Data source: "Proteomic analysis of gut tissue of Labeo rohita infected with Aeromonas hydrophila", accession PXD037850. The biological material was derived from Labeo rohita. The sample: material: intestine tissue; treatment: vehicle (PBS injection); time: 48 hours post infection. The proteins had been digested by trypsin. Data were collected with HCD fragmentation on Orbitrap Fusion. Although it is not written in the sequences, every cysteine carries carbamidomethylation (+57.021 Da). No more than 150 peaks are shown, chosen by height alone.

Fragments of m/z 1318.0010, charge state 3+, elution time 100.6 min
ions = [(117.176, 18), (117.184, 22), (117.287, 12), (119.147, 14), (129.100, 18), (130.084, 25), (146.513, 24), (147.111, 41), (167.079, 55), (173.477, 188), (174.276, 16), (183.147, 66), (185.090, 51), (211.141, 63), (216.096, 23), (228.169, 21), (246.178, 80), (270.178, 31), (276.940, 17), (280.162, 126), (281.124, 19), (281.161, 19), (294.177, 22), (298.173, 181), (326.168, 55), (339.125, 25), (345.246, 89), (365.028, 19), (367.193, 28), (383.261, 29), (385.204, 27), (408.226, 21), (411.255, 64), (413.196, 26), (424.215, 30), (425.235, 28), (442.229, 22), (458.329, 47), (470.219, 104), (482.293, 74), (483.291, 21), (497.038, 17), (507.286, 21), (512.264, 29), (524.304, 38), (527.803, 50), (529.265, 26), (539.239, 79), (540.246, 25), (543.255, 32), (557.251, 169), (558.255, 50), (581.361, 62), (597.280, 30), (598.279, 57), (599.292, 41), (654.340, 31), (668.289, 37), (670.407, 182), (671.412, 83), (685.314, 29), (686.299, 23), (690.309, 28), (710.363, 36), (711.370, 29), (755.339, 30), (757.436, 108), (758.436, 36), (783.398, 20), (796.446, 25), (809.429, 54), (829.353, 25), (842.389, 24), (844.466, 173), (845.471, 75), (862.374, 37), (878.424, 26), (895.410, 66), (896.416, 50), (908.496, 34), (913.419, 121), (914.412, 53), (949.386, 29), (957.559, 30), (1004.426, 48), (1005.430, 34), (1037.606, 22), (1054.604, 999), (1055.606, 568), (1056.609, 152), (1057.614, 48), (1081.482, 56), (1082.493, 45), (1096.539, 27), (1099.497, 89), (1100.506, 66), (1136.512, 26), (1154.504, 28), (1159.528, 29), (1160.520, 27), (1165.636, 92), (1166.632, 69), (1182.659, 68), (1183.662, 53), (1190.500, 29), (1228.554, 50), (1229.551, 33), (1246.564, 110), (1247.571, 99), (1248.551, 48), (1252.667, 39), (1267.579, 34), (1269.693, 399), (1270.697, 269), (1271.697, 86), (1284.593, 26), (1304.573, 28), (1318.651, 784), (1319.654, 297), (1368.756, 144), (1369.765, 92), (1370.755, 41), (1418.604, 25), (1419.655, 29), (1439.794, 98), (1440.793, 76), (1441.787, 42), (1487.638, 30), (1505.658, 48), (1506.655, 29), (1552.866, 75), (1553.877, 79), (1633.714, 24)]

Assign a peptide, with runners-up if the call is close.
DGSPLSPTSAWFGDSPLSEGNPSILAVSQPISSPDIVVK [99%]

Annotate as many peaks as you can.
* 129.100 = y1-18
* 130.084 = y1-17
* 147.111 = y1
* 167.079 = int(SP-18)
* 183.147 = int(PL-28)
* 185.090 = int(SP)
* 211.141 = int(PL)
* 216.096 = int(SQ)
* 228.169 = y2-18
* 246.178 = y2
* 280.162 = int(SPL-18)
* 298.173 = int(SPL)
* 326.168 = int(PDI)
* 339.125 = b4-18
* 345.246 = y3
* 385.204 = int(SPLS)
* 411.255 = int(PSIL)
* 413.196 = int(DSPL)
* 425.235 = int(PDIV)
* 458.329 = y4
* 470.219 = b5
* 482.293 = int(PSILA)
* 524.304 = int(PDIVV)
* 527.803 = y10^2
* 539.239 = b6-18
* 540.246 = b6-18 M+1
* 543.255 = int(PTSAW)
* 557.251 = b6
* 558.255 = b6 M+1
* 581.361 = int(PSILAV)
* 597.280 = int(PISSPD)
* 598.279 = int(PLSEGN)
* 670.407 = y6
* 671.412 = y6 M+1
* 755.339 = b8
* 757.436 = y7
* 758.436 = y7 M+1
* 842.389 = b9
* 844.466 = y8
* 845.471 = y8 M+1
* 895.410 = b10-18
* 896.416 = b10-18 M+1
* 913.419 = b10
* 957.559 = y9
* 1054.604 = y10
* 1055.606 = y10 M+1
* 1056.609 = y10 M+2
* 1057.614 = y10 M+3
* 1081.482 = b11-18
* 1082.493 = b11-18 M+1
* 1099.497 = b11
* 1100.506 = b11 M+1
* 1165.636 = y11-17
* 1166.632 = y11-17 M+1
* 1182.659 = y11
* 1183.662 = y11 M+1
* 1228.554 = b12-18
* 1229.551 = b12-18 M+1
* 1246.564 = b12
* 1247.571 = b12 M+1
* 1252.667 = y12-17
* 1269.693 = y12
* 1270.697 = y12 M+1
* 1271.697 = y12 M+2
* 1368.756 = y13
* 1369.765 = y13 M+1
* 1418.604 = b14
* 1439.794 = y14
* 1440.793 = y14 M+1
* 1441.787 = y14 M+2
* 1487.638 = b15-18
* 1505.658 = b15
* 1506.655 = b15 M+1
* 1552.866 = y15
* 1553.877 = y15 M+1

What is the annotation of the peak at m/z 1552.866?
The signal at m/z 1552.866 is annotated y15: the last 15 residues (LAVSQPISSPDIVVK), charge 1+.

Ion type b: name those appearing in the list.
b5, b6, b8, b9, b10, b11, b12, b14 and b15.

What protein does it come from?
Fermitin family-like protein (ROHU_036487, A0A498N232), residues 195 to 233.